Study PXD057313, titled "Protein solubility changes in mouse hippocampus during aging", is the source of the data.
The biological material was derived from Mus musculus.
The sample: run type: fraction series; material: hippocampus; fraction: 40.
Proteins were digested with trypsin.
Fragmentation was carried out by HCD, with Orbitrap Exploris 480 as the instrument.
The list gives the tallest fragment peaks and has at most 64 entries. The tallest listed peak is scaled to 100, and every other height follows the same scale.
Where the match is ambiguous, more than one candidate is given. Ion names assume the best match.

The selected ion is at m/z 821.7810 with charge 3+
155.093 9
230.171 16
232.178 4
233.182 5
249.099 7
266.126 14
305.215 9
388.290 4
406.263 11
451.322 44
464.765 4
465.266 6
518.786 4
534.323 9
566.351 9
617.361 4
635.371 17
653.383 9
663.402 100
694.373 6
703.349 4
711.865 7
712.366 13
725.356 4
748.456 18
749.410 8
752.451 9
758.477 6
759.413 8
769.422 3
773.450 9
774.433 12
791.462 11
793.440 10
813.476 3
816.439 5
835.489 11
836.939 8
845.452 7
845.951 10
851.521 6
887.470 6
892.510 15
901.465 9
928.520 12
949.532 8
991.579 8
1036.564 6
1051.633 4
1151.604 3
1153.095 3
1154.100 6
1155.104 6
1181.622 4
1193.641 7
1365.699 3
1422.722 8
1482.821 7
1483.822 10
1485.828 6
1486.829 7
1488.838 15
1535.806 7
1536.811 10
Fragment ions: y1 = 451.322, y2 = 566.351, y3 = 663.402, y4 = 791.462, y5 = 928.520, y5++ = 464.765, b1 = 406.263, b2 = 534.323, b3 = 635.371, b4 = 748.456, b5 = 835.489, b6 = 949.532, b7 = 1036.564, b11 = 1365.699, b12 = 1422.722, b13 = 1535.806, b14++ = 836.939, y4-H2O = 773.450, y4-NH3 = 774.433, b3-H2O = 617.361, int. HQ = 266.126, cleaved tag = 305.215, b13 iso1 = 1536.811
Candidates, best first:
1. (tmtpro)-TQTISNSGSANGIHQPDK(tmtpro) (0.99)
PTMs: a TMTpro tag on the N-terminus and a TMTpro tag on K18
Elemental formula: C91[13C]14H173N27[15N]4O36
Calculated mass: 2462.3011 Da
Error: +8.2 ppm
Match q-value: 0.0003